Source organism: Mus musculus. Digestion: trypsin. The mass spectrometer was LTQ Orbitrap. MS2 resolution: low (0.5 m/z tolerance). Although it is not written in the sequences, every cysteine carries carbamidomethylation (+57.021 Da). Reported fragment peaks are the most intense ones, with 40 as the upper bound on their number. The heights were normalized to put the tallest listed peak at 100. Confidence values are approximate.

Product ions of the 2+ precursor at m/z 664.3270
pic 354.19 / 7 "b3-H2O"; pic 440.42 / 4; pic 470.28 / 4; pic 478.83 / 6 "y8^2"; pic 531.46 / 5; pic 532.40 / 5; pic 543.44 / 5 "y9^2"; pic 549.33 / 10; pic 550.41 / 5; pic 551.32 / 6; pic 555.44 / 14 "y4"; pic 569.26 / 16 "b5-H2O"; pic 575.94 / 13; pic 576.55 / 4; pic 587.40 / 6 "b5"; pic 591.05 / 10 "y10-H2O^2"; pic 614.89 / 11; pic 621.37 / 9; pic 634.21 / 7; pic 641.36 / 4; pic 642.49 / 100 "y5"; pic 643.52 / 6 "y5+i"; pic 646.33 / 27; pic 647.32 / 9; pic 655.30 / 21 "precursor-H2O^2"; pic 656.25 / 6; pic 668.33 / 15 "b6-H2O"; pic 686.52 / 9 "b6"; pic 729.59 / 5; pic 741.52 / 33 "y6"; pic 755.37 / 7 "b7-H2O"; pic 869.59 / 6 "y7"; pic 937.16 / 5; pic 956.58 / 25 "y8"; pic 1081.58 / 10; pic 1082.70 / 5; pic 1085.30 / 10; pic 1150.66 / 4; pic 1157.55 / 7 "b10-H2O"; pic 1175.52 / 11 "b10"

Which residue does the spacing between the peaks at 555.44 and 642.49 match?
gap=87.05; residue=serine (S); residue mass=87.03

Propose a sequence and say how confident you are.
ELESQVSCLEK[+6.0201]
ID confidence: 99%